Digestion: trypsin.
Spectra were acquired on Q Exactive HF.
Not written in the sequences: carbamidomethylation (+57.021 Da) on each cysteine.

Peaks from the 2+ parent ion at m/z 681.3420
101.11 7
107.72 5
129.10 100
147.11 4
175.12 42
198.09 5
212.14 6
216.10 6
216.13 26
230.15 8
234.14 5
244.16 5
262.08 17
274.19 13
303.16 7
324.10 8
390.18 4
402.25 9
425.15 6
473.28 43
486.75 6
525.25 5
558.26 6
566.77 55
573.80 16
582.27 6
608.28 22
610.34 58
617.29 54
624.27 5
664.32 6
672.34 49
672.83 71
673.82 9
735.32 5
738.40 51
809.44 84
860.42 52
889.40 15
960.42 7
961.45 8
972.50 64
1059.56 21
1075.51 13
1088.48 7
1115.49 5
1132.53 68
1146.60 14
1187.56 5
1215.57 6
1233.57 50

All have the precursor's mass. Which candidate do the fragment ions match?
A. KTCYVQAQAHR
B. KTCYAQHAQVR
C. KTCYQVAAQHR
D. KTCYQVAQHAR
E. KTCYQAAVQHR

KTCYAQHAQVR, choice B.

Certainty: 99%
Labelled peaks:
- 101.11: a1
- 175.12: y1
- 212.14: b2-H2O
- 230.15: b2
- 262.08: TC internal
- 274.19: y2
- 324.10: CY internal
- 390.18: b3
- 402.25: y3
- 425.15: TCY internal
- 473.28: y4
- 486.75: y8²⁺
- 558.26: y9-NH3²⁺
- 566.77: y9²⁺
- 608.28: y10-H2O²⁺
- 610.34: y5
- 617.29: y10²⁺
- 624.27: b5
- 672.34: precursor-H2O²⁺
- 672.83: precursor-NH3²⁺
- 735.32: b6-NH3
- 738.40: y6
- 809.44: y7
- 889.40: b7
- 960.42: b8
- 972.50: y8
- 1088.48: b9
- 1115.49: y9-NH3
- 1132.53: y9
- 1187.56: b10
- 1215.57: y10-H2O
- 1233.57: y10